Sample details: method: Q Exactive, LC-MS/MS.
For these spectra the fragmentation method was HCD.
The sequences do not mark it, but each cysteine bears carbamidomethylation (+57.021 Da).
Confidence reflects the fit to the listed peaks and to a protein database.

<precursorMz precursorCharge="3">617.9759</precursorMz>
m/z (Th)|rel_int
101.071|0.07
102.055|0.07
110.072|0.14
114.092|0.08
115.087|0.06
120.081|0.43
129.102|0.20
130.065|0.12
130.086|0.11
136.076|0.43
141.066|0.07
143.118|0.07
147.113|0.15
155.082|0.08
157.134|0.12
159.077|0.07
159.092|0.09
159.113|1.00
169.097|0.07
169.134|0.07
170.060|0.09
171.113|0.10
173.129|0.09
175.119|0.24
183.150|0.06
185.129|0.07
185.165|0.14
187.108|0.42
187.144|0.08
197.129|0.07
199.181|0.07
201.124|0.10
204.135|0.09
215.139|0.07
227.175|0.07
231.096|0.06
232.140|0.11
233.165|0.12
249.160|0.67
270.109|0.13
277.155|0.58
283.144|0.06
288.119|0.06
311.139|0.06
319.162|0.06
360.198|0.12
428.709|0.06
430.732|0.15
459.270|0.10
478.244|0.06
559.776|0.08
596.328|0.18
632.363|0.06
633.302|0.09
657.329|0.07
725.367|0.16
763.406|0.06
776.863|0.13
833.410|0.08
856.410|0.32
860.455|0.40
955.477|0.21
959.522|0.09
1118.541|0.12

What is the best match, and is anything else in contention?
SVIGTEFYVMEHVQGR, near certain

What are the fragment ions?
101.071 -> imm(Q) | 102.055 -> imm(E) | 110.072 -> imm(H) | 120.081 -> imm(F) | 136.076 -> imm(Y) | 141.066 -> internal GT-H2O | 143.118 -> internal IG-CO | 159.077 -> internal GT | 159.113 -> a2 | 169.097 -> b2-H2O | 171.113 -> internal IG | 175.119 -> y1 | 187.108 -> b2 | 231.096 -> internal TE | 232.140 -> y2 | 270.109 -> internal GTE-H2O | 283.144 -> internal FY-CO | 288.119 -> internal GTE | 311.139 -> internal FY | 360.198 -> y3 | 428.709 -> y7^2+ | 459.270 -> y4 | 478.244 -> y8^2+ | 559.776 -> y9^2+ | 596.328 -> y5 | 633.302 -> y10^2+ | 725.367 -> y6 | 776.863 -> y13^2+ | 833.410 -> y14^2+ | 856.410 -> y7 | 955.477 -> y8 | 1118.541 -> y9

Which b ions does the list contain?
b2.

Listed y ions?
y1, y2, y3, y4, y5, y6, y7, y8, y9, y10, y13 and y14.